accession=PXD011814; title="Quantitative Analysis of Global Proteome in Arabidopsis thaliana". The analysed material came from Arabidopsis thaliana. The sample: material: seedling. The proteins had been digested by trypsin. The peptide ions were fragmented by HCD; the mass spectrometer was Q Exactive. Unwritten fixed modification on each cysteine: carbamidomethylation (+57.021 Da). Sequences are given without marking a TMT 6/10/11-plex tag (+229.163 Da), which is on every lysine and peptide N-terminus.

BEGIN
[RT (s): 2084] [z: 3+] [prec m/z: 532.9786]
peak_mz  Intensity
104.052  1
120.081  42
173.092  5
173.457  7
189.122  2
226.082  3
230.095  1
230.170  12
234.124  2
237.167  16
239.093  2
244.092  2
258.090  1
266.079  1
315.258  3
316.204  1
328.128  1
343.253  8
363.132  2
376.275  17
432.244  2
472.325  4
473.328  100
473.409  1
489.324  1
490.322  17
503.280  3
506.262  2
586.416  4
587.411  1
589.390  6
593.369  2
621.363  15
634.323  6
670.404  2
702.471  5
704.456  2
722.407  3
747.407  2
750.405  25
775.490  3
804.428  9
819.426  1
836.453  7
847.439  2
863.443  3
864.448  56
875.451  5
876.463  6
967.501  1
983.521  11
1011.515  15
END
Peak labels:
104.052  immonium M
120.081  immonium F
226.082  internal-EN-H2O
230.170  tag ion
237.167  y2++
244.092  internal-EN
315.258  a1
343.253  b1
376.275  y1
473.328  y2
490.322  b2
586.416  y3
593.369  a3
621.363  b3
722.407  a4
750.405  b4
836.453  a5
864.448  b5
983.521  a6
1011.515  b6
Interpretation: IFMENFLPK
Estimated confidence: secure, 99%
Not ruled out: none close
Chemical formula: C71[13C]8H123N13[15N]2O17S
Calculated mass: 1595.9151 Da
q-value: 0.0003
Precursor neutral mass: 1595.914 Da
Residues whose order the peaks leave open: none